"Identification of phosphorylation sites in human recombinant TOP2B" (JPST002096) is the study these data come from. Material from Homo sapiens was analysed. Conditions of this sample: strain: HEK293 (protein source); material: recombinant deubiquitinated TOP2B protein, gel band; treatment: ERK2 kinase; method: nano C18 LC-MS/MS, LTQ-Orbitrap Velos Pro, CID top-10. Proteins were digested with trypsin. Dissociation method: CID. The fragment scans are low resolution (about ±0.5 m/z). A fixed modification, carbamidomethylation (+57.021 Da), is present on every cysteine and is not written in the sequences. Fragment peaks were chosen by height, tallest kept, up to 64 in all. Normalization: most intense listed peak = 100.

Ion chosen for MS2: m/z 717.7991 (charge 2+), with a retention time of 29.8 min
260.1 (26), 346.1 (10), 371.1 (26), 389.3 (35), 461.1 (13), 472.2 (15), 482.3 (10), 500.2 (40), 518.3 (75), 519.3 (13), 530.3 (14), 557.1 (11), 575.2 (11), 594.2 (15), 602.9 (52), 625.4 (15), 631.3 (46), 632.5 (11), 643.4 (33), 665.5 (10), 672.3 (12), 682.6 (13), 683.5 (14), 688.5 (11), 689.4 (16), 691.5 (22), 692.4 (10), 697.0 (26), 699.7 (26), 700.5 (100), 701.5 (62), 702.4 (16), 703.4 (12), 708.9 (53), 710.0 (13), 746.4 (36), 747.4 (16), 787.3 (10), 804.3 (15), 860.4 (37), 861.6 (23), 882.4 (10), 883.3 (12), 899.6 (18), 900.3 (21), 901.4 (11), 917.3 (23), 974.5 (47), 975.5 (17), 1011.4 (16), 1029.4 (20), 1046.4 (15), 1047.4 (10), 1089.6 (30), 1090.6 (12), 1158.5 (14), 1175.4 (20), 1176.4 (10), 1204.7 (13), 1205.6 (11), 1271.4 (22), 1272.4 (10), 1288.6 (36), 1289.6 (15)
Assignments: 260.1: y2, 389.3: y3, 518.3: y4, 631.3: y5, 746.4: y6, 860.4: y7, 974.5: y8, 1089.6: y9, 1204.7: y10, 602.9: y10 2+, 346.1: b3, 461.1: b4, 575.2: b5, 804.3: b7, 917.3: b8, 1046.4: b9, 1175.4: b10, 1288.6: b11, 557.1: b5-H2O, 672.3: b6-NH3, 900.3: b8-NH3, 1029.4: b9-NH3, 1271.4: b11-NH3, 708.9: precursor-H2O 2+, 519.3: y4 13C, 632.5: y5 13C, 747.4: y6 13C, 861.6: y7 13C, 901.4: b8-NH3 13C, 975.5: y8 13C, 1047.4: b9 13C, 1090.6: y9 13C, 1176.4: b10 13C, 1205.6: y10 13C, 1272.4: b11-NH3 13C, 1289.6: b11 13C
Peptide: DDDDNNDLEELK
Assignment confidence: 0.99
Other possibilities: none close
Modified residues: none
Formula: C56H87N15O29
Monoisotopic mass: 1433.5794 Da
Precursor mass error: +3.0 ppm
Backbone bonds with an ion: 10 of 11
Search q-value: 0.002
From protein: DNA topoisomerase 2-beta (TOP2B, Q02880)
Position in protein: 1385-1396
Precursor neutral mass: 1433.584 Da
Specificity: one end was not made by the enzyme
Order not fixed by the main ion series: none